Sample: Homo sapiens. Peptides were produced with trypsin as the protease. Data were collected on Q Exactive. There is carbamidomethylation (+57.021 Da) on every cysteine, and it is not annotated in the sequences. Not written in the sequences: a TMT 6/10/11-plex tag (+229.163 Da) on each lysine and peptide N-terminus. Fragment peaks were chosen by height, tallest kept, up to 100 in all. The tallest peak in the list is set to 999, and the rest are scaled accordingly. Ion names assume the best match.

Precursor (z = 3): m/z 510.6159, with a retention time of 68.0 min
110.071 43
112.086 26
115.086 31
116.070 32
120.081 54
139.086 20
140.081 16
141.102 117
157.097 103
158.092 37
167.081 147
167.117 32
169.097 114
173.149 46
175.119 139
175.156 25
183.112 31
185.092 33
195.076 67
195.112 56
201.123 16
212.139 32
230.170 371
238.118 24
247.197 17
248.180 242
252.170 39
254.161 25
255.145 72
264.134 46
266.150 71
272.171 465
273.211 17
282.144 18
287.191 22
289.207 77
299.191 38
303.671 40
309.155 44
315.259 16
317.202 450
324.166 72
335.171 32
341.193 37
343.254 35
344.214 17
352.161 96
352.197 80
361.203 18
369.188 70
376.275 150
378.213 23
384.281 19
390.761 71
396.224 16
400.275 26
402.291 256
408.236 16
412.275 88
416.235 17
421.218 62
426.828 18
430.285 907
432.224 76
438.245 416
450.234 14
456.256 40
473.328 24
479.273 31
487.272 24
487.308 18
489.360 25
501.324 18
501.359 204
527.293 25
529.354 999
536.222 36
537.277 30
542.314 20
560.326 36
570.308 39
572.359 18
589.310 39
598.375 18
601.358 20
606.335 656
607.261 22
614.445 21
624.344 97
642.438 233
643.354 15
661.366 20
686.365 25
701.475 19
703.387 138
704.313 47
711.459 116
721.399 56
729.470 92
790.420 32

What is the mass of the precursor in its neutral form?
With 1.00728 as the proton mass, (m/z − 1.00728) × 3 = 1528.826 Da.

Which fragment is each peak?
529.354 b3, 430.285 b2, 606.335 y6-H3PO4, 272.171 y2, 317.202 b1, 438.245 y4-H3PO4, 230.170 tag ion, 402.291 a2, 642.438 b4, 501.359 a3, 167.081 int SP-H2O, 175.119 y1, 703.387 y7-H3PO4, 141.102 int PA-CO, 711.459 b5-H2O, 169.097 int PA, 157.097 int SP-CO, 729.470 b5, 412.275 b2-H2O, 352.197 y7-H3PO4++, 289.207 a1, 255.145 y2-NH3, 266.150 int PPA, 195.112 int PP, 704.313 y6, 264.134 int SPP-H2O, 303.671 y6-H3PO4++, 158.092 y1-NH3, 341.193 y3-H3PO4, 536.222 y4, 185.092 int SP, 790.420 y8-H3PO4, 167.117 int PP-CO, 183.112 int IS-H2O, 112.086 imm. R-NH3, 254.161 y2-H2O, 607.261 y5, 614.445 a4, 701.475 a5, 282.144 int SPP, 201.123 int IS

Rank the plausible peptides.
SLVISPPAPS[Phospho]PR (confident)